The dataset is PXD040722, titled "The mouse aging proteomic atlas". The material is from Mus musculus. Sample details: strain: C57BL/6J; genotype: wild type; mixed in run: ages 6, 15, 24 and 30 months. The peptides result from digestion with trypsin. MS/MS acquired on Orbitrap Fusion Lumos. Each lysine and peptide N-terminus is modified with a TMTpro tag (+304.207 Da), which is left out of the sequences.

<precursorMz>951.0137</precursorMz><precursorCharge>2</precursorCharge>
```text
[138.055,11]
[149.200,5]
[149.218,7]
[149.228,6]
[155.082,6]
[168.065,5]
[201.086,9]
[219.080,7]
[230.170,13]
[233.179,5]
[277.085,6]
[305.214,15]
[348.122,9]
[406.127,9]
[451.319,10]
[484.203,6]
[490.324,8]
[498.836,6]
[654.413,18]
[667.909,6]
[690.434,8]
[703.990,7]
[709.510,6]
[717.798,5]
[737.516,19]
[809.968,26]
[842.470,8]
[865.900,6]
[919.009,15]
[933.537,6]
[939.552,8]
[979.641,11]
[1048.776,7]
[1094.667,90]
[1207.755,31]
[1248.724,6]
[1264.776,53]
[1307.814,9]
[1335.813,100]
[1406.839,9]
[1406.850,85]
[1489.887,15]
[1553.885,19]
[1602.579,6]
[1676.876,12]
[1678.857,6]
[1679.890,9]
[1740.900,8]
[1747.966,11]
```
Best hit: KIEDLGAAM[Oxidation]EEA 99%
Molecular formula: C69[13C]14H139N15[15N]4O28S
Mass error: +1.0 ppm
Cleavages seen: 8 of 11
Source protein: Spectrin alpha chain, non-erythrocytic 1 (Sptan1, P16546)
Protein positions: 2264-2275
Neutral mass: 1900.013 Da
Specificity: one end was not made by the enzyme
Stretches of unproven order: I2-E3, E10-A12
Matched peaks: 201.086 [y2-H2O]; 219.080 [int AM[Oxidation]]; 277.085 [int M[Oxidation]E]; 305.214 [intact tag]; 348.122 [int AM[Oxidation]E]; 406.127 [int M[Oxidation]EE]; 737.516 [b1]; 919.009 [precursor-CH4SO++]; 979.641 [b3]; 1094.667 [b4]; 1207.755 [b5]; 1264.776 [b6]; 1307.814 [a7]; 1335.813 [b7]; 1406.850 [b8]; 1489.887 [b9-CH4SO]; 1553.885 [b9]; 1747.966 [b11-CH4SO]